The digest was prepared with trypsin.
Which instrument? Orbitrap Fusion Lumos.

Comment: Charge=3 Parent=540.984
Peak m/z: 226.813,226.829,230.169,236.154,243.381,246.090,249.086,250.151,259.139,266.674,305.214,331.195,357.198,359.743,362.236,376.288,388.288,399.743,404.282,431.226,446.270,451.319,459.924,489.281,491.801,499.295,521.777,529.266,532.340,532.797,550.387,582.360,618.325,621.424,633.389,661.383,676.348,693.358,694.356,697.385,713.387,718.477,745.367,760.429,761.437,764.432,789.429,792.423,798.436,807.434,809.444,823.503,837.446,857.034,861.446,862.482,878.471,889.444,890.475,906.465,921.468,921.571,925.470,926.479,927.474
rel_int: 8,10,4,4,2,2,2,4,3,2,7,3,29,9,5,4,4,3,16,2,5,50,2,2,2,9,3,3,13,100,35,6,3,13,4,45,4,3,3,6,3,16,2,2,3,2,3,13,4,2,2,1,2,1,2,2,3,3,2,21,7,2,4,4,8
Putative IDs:
- [TMTpro]-AADVHLC[Carbamidomethyl]VK[TMTpro], 0.90
Elemental formula: C59[13C]14H123N15[15N]4O19S
Theoretical neutral mass: 1619.9314 Da
Cleavages seen: 4 of 8
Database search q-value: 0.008
Order not shown by the fragments: A1-V4, L6-C7
Assignments: 305.214 cleaved tag; 451.319 y1; 550.387 y2; 633.389 a4; 661.383 b4; 798.436 b5; 823.503 y4